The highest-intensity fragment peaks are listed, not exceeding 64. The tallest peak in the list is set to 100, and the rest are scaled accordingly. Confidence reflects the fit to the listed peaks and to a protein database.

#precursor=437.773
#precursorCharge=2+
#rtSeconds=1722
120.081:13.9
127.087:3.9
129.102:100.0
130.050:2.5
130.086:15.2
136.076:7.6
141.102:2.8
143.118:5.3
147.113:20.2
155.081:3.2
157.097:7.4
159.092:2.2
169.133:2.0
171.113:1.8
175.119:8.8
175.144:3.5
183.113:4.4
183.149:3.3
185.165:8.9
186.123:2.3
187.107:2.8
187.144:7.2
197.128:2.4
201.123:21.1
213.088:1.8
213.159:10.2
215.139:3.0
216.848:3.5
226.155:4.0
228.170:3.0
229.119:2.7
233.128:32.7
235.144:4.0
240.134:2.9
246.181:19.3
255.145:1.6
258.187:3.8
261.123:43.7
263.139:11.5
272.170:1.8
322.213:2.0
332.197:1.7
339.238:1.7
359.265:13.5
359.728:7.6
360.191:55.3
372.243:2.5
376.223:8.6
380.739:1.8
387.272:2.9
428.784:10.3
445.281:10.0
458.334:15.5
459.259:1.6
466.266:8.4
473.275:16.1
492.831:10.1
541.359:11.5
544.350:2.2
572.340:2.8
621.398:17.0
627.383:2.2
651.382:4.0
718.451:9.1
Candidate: GVPYVIVK (99%)
From protein: 60S ribosomal protein L8 (AA0117_g6787, A0A177D7N9)
Explained peaks:
| m/z | ion |
|---|---|
| 129.102 | a2 |
| 130.086 | y1-NH3 |
| 136.076 | imm. Y |
| 147.113 | y1 |
| 157.097 | b2 |
| 226.155 | a3 |
| 228.170 | y2-H2O |
| 246.181 | y2 |
| 359.265 | y3 |
| 359.728 | y6++ |
| 360.191 | internal-VPY |
| 376.223 | internal-YVI |
| 458.334 | y4 |
| 459.259 | internal-VPYV |
| 473.275 | internal-PYVI |
| 572.340 | internal-PYVIV |
| 621.398 | y5 |
| 718.451 | y6 |

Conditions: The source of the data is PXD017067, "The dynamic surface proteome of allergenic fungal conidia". Conditions of this sample: organism: Alternaria alternata; material: resting conidia. The proteins had been digested by trypsin. Instrument = Q Exactive.